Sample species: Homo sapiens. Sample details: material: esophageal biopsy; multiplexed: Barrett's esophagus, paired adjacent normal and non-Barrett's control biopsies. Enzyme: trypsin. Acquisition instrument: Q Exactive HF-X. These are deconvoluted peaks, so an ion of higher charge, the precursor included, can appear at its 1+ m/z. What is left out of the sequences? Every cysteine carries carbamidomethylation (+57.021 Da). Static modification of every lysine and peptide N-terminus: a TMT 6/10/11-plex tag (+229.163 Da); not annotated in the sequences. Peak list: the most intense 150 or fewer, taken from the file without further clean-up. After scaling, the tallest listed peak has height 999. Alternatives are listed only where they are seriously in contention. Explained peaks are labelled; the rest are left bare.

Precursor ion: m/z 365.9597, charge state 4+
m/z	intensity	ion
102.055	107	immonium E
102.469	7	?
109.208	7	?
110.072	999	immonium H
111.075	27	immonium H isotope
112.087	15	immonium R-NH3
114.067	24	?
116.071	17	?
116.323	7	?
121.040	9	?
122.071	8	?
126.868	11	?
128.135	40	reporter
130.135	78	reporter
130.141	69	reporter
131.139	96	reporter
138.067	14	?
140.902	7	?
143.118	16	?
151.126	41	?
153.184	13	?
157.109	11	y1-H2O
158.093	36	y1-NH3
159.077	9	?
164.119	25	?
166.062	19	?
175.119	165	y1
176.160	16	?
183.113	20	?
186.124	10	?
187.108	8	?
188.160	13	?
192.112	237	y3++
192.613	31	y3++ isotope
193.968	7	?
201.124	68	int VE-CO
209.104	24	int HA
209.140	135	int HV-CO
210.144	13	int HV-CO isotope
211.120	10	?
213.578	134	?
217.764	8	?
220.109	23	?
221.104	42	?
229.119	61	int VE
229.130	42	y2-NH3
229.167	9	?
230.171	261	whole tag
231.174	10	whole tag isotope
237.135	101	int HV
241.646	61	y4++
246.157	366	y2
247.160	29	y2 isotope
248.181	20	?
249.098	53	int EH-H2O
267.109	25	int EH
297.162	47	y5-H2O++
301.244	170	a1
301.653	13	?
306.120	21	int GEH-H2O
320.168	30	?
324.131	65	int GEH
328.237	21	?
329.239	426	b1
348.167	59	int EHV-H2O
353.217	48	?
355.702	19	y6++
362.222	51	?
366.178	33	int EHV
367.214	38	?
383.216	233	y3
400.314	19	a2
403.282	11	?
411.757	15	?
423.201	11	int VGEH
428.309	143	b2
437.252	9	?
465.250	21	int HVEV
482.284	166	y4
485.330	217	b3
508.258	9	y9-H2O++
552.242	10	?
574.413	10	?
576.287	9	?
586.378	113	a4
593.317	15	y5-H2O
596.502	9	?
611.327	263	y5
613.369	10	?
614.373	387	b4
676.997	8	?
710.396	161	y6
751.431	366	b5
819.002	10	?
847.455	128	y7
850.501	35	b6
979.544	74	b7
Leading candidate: VVGEHVEVHAR
Match confidence: 0.99
Calculated mass: 1459.8099 Da | Error: -0.1 ppm | Share of listed intensity explained: 88% | Backbone bonds with an ion: 10 of 10 | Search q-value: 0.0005 | Organism: Homo sapiens | Precursor neutral mass: 1459.810 Da